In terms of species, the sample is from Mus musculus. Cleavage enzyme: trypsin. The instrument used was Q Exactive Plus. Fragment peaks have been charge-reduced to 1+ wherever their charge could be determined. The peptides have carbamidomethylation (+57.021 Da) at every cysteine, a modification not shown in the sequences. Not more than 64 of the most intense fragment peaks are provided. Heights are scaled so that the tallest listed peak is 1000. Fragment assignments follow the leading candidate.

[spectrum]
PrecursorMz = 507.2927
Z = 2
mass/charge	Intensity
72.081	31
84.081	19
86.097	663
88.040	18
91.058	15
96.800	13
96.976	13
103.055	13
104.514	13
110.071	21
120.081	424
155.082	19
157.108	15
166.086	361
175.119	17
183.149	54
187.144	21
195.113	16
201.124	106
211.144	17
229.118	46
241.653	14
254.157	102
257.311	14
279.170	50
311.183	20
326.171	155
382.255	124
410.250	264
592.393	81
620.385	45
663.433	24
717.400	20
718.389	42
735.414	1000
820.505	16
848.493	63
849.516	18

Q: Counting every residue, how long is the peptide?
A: Number of residues: 9.

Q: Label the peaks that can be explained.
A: y1 +F at 166.086; y2 +L at 279.170; b2 +RP at 254.157; b3 +G at 311.183; b4 +V at 410.250; b6 +PI at 620.385; b7 +D at 735.414; b8 +L at 848.493; b7-H2O at 717.400; b7-NH3 at 718.389; a4 at 382.255; a6 at 592.393; a8 at 820.505; int PG at 155.082; int PI-CO at 183.149; int ID-CO at 201.124; int PI at 211.144; int ID at 229.118; int PID at 326.171; imm V at 72.081; imm L/I at 86.097; imm D at 88.040; imm F at 120.081

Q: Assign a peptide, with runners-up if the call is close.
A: RPGVPIDLF
ID confidence: confident, 99%